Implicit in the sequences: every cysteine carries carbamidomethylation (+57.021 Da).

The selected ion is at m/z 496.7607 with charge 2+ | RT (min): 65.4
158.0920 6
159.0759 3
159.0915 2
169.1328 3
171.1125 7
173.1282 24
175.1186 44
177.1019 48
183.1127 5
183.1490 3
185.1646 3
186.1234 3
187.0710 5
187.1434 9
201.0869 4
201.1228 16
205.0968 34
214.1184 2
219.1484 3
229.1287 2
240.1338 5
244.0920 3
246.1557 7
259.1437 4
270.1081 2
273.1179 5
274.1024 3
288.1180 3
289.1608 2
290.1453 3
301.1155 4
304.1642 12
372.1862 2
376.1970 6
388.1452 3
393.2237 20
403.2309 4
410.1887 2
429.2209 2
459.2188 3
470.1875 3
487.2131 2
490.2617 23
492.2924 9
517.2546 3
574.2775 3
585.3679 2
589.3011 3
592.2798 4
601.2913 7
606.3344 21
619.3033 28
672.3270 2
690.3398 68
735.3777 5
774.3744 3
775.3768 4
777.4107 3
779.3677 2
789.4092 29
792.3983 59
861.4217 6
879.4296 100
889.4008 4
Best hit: ISGENVFAR [firm, 99%]
Modified residues: none
Chemical formula: C43H69N13O14
Mass error: -1.9 ppm
Organism: Ruegeria pomeroyi
Observed mass: 991.507 Da
Residues the ladder does not order: none
What each peak is:
- y1, 175.1186
- y2, 246.1557
- y3, 393.2237
- y4, 492.2924
- y5, 606.3344
- y6, 735.3777
- y7, 792.3983
- y8, 879.4296
- b2, 201.1228
- y1-NH3, 158.0920
- y2-NH3, 229.1287
- y3-NH3, 376.1970
- y7-NH3, 775.3768
- y8-H2O, 861.4217
- b2-H2O, 183.1127
- b3-H2O, 240.1338
- a2, 173.1282
- GE-CO internal, 159.0759
- NV-CO internal, 186.1234
- GE internal, 187.0710
- NV internal, 214.1184
- EN internal, 244.0920
- SGE internal, 274.1024
- GEN internal, 301.1155
- SGEN internal, 388.1452

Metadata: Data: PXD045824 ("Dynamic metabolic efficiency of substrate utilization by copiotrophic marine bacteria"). Species listed for the study: Alteromonas macleodii and Ruegeria pomeroyi DSS-3. Conditions of this sample: strain: DSS-3; material: cells; medium: acetate. Proteins were digested with trypsin. MS/MS acquired on Orbitrap Fusion.